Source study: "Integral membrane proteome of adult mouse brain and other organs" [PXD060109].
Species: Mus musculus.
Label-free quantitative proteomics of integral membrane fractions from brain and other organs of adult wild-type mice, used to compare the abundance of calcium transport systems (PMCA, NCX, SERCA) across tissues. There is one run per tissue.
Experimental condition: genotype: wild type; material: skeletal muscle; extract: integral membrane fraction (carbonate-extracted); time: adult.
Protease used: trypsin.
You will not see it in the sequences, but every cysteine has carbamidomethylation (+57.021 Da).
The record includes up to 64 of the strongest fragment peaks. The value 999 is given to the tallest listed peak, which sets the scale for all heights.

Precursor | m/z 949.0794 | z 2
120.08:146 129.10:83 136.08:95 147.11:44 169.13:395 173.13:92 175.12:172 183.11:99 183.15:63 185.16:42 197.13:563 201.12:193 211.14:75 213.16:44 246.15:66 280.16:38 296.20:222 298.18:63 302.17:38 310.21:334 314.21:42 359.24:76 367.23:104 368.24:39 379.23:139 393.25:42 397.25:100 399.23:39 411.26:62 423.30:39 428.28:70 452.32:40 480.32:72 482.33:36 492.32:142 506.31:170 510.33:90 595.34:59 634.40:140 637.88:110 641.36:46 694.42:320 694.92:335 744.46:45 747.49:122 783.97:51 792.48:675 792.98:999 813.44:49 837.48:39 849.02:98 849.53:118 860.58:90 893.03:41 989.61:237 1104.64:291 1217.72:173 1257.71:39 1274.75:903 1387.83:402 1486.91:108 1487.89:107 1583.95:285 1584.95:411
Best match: ISLPVIGLDELLKFIAR
Conf.: 99%
Chemical formula: C90H153N21O23
Theoretical neutral mass: 1896.1448 Da
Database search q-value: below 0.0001
Protein match: Sarcoplasmic/endoplasmic reticulum calcium ATPase 1 (Atp2a1, Q8R429)
Position in protein: 973-989
Taxon: Mus musculus
Precursor neutral mass: 1896.144 Da
Order not shown by the fragments: I1-S2, E10-L11
Matched peaks: {"immonium F": 120.08, "int. PV-CO": 169.13, "a2": 173.13, "y1": 175.12, "b2-H2O": 183.11, "int. LP-CO": 183.15, "int. VI-CO": 185.16, "int. PV": 197.13, "b2": 201.12, "int. LP": 211.14, "int. VI": 213.16, "y2": 246.15, "int. SLP-H2O": 280.16, "b3-H2O": 296.20, "int. SLP": 298.18, "int. LPV": 310.21, "b3": 314.21, "y3": 359.24, "int. PVIG": 367.23, "b4-H2O": 393.25, "int. SLPV": 397.25, "int. IGLD": 399.23, "b4": 411.26, "int. LPVI": 423.30, "int. PVIGL": 480.32, "a5": 482.33, "b5-H2O": 492.32, "y4": 506.31, "b5": 510.33, "int. PVIGLD": 595.34, "y5": 634.40, "y11^2": 637.88, "y12^2": 694.42, "y12^2 iso1": 694.92, "y6": 747.49, "y14-NH3^2": 783.97, "y14^2": 792.48, "y14^2 iso1": 792.98, "y15^2": 849.02, "y15^2 iso1": 849.53, "y8": 989.61, "y9": 1104.64, "y10": 1217.72, "y11-NH3": 1257.71, "y11": 1274.75, "y12": 1387.83, "y14": 1583.95, "y14 iso1": 1584.95}